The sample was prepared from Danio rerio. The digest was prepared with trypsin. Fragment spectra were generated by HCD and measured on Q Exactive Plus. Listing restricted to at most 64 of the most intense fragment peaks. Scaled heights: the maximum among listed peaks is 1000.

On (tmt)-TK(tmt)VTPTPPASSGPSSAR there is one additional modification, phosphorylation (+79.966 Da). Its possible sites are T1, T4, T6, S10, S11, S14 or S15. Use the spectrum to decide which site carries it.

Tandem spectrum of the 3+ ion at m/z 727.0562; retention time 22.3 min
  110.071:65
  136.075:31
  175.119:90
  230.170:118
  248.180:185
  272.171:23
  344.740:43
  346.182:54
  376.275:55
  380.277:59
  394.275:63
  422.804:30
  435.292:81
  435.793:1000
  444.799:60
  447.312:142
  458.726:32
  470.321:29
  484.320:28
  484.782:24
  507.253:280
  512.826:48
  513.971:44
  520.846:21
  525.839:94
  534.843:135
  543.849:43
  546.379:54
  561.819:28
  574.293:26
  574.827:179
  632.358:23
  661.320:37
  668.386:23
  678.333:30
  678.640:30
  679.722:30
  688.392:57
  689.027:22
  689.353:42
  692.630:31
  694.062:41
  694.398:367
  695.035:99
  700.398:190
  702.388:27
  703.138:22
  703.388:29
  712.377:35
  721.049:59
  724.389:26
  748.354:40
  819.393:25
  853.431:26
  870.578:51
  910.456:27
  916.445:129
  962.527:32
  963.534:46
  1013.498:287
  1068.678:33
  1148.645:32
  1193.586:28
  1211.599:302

It sits on T4: (tmt)-TK(tmt)VT(ph)PTPPASSGPSSAR. b4(2+) at 484.782 and y13 at 1211.599: consistent with T4, not with T6. The ion evidence from b2(2+) at 344.740 and b3(2+) at 394.275 matches a modified T4 and not a modification on T1. What is seen for y11(2+) at 507.253, y11 at 1013.498 and y13 at 1211.599 fits T4 and does not fit S10.

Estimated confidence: 99%
Fragment assignments:
b4-H3PO4(2+) 435.793
p-H3PO4(3+) 694.398
y13 1211.599
y11 1013.498
y11(2+) 507.253
b6-H2O(2+) 574.827
b6-H3PO4(2+) 534.843
y10 916.445
intact tag 230.170
y1 175.119
b3(2+) 394.275
p-H2O(3+) 721.049
b4-H3PO4 870.578
b2(2+) 344.740
y8 748.354
y7 661.320
b6-H3PO4 1068.678
b6-H2O 1148.645
y10(2+) 458.726
b5-H3PO4(2+) 484.320
y13-H2O 1193.586
y6 574.293
y9 819.393
b4(2+) 484.782
b7(2+) 632.358